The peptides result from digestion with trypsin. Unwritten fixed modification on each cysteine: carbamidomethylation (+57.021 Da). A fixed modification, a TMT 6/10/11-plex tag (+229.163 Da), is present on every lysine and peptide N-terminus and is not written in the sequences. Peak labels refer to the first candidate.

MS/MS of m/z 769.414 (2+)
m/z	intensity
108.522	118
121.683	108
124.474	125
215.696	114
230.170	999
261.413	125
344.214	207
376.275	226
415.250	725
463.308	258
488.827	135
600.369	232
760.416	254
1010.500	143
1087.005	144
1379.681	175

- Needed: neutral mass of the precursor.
  Neutral mass: 1536.813 Da; formula: (m/z − 1.00728) × 2.

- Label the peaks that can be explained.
  230.170 intact tag, 344.214 b1, 376.275 y1, 415.250 b2, 463.308 y2, 600.369 y3, 760.416 precursor-H2O^2, 1010.500 y6

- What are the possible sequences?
  NALSYCHSK
Certainty: almost certain

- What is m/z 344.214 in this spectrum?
  For m/z 344.214, the assignment is b1: the first residue (N), charge 1+.

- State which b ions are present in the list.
  b1 and b2.